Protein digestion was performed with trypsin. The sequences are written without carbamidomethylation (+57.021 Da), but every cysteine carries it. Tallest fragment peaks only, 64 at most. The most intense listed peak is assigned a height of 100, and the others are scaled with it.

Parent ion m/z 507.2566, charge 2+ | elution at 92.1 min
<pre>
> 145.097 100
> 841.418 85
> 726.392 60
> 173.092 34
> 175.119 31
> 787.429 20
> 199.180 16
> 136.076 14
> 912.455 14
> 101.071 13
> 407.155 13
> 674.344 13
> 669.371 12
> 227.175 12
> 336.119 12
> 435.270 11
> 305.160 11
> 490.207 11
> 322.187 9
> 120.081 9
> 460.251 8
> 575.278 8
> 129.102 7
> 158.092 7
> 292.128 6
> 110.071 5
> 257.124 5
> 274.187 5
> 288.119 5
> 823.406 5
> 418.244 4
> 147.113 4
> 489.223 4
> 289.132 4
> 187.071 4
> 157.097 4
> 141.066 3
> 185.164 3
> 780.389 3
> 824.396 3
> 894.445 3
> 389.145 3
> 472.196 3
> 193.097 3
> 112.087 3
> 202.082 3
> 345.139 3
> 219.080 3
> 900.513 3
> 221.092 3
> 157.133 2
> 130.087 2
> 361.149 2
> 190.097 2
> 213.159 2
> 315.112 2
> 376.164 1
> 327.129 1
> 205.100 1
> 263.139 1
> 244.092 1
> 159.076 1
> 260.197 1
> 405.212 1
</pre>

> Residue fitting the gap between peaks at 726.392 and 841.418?
Spacing 115.026 -> aspartate (D), residue mass 115.027.

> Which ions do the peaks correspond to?
175.119	y(1) +R
322.187	y(2) +F
435.270	y(3) +I
669.371	y(5) +YA
726.392	y(6) +G
841.418	y(7) +D
912.455	y(8) +A
173.092	b(2) +TA
288.119	b(3) +D
345.139	b(4) +G
158.092	y(1)-NH3
305.160	y(2)-NH3
418.244	y(3)-NH3
823.406	y(7)-H2O
824.396	y(7)-NH3
894.445	y(8)-H2O
327.129	b(4)-H2O
145.097	a(2)
159.076	internal AD-CO
187.071	internal AD
193.097	internal GY-CO
221.092	internal GY
244.092	internal ADG
292.128	internal GYA
336.119	internal DGY
405.212	internal GYAI
407.155	internal ADGY
112.087	imm R-NH3
120.081	imm F
136.076	imm Y

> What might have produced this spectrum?
- TADGYAIFR	very strong, 99%